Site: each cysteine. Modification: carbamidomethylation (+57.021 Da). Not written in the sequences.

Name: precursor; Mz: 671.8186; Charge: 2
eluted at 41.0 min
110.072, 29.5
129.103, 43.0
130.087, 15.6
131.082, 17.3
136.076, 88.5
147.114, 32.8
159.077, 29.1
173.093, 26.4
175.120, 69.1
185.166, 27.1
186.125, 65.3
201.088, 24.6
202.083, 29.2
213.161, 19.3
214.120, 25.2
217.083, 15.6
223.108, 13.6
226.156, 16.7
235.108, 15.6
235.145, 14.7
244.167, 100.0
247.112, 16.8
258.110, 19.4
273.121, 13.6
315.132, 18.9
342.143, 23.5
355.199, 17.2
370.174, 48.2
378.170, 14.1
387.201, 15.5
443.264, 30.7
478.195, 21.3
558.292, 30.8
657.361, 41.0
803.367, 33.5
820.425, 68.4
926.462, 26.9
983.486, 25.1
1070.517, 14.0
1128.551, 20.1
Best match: ASNSYYVDAQPK (high)
PTMs: none; Calculated monoisotopic mass: 1341.6201 Da; Error: +1.9 ppm; Matched intensity: 55%; Backbone bonds with an ion: 9 of 11; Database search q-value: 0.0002; Taxon: Candida albicans; Measured neutral mass: 1341.623 Da
Peak annotations: 147.114 y(1), 244.167 y(2), 443.264 y(4), 558.292 y(5), 657.361 y(6), 820.425 y(7), 983.486 y(8), 1070.517 y(9), 159.077 b(2), 273.121 b(3), 129.103 y(1)-H2O, 130.087 y(1)-NH3, 226.156 y(2)-H2O, 355.199 y(3)-NH3, 342.143 b(4)-H2O, 131.082 a(2), 202.083 SN internal, 315.132 DAQ internal, 378.170 YVD internal, 136.076 Y immonium

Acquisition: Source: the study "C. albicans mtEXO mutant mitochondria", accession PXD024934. The sample is from Candida albicans. The study examines how loss of the main mitochondrial RNA-degrading complex (mtEXO) changes the mitochondrial proteome of Candida albicans. Proteins from mitochondria isolated from mutant and control strains were compared by LC-MS/MS. Sample conditions: material: isolated mitochondria; extract: FASP trypsin digest. Cleaved with trypsin. Acquired on LTQ Orbitrap Elite with HCD.